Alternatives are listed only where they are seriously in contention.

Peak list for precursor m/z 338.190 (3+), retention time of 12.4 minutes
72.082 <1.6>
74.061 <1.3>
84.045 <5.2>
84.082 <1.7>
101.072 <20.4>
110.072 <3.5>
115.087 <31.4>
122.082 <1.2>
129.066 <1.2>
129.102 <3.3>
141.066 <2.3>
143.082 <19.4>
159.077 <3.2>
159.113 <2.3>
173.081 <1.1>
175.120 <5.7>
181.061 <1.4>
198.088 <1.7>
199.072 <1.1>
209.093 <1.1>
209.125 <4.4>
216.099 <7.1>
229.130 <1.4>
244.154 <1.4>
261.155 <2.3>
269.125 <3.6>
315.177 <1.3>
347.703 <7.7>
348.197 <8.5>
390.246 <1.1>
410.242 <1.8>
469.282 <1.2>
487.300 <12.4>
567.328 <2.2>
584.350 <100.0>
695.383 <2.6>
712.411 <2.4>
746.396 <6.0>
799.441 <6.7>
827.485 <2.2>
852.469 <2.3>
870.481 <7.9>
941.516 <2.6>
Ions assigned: imm. Q-NH3 at 84.045, imm. K-NH3 at 84.082, imm. Q at 101.072, a2 at 115.087, internal-AS-H2O at 141.066, b2 at 143.082, internal-AS at 159.077, y1 at 175.120, internal-SQ-H2O at 198.088, internal-SQ at 216.099, y4++ at 244.154, y6-H2O++ at 347.703, y6-NH3++ at 348.197, y3 at 390.246, internal-PPSK at 410.242, y4-H2O at 469.282, y4 at 487.300, y5-NH3 at 567.328, y5 at 584.350, y6-NH3 at 695.383, y6 at 712.411, y7 at 799.441, y8-H2O at 852.469, y8 at 870.481, y9 at 941.516
Suggested sequence: AAASQPPSKR
Match probability: 99%
PTMs: none; Chemical formula: C42H73N15O14; Bond coverage: 8 of 9; Protein match: Splicing factor 3B subunit 1 (SF3B1, O75533); Residues: 187-196; Observed mass: 1011.548 Da

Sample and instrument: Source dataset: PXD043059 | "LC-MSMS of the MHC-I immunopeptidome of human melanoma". Material from Homo sapiens was analysed. Recorded for this sample: extract: MHC class I immunoprecipitated peptides. Protease digestion: not performed. Which instrument? orbitrap.